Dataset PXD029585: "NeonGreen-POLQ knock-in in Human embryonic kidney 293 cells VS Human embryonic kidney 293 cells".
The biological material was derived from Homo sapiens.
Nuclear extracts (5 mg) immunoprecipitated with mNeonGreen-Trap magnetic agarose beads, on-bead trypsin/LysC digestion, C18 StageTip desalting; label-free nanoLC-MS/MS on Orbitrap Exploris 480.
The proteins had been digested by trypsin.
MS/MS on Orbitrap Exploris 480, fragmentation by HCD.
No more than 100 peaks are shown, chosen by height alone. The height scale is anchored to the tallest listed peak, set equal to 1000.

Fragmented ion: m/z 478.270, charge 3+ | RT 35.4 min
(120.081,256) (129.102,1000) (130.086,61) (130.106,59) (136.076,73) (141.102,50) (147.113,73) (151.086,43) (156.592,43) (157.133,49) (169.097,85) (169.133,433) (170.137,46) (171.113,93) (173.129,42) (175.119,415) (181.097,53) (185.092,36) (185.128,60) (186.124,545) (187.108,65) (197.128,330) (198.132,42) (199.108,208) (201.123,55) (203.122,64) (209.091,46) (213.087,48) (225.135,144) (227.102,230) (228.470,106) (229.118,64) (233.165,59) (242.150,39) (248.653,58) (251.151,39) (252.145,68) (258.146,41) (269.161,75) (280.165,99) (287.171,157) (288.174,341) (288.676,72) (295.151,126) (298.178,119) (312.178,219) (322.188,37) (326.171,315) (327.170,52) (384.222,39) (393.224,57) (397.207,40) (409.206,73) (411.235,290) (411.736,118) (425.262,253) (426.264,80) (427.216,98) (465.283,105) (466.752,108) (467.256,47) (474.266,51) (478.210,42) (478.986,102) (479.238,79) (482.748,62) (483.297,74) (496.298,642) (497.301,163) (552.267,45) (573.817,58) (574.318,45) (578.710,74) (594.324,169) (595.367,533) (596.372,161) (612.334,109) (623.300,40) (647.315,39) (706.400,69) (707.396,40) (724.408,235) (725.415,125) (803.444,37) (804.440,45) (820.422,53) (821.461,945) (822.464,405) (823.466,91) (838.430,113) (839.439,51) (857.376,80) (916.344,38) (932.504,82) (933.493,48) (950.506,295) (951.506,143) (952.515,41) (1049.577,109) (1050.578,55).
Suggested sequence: KVQLTYYPHGVK
Estimated confidence: 65%
Precursor neutral mass: 1431.788 Da
Peak identities: y1-H2O (129.102) | y5(2+) (269.161) | Imm-Y (136.076) | y1 (147.113) | y8(2+) (482.748) | y1-NH3 (130.086) | y1-H2O 13C (130.106)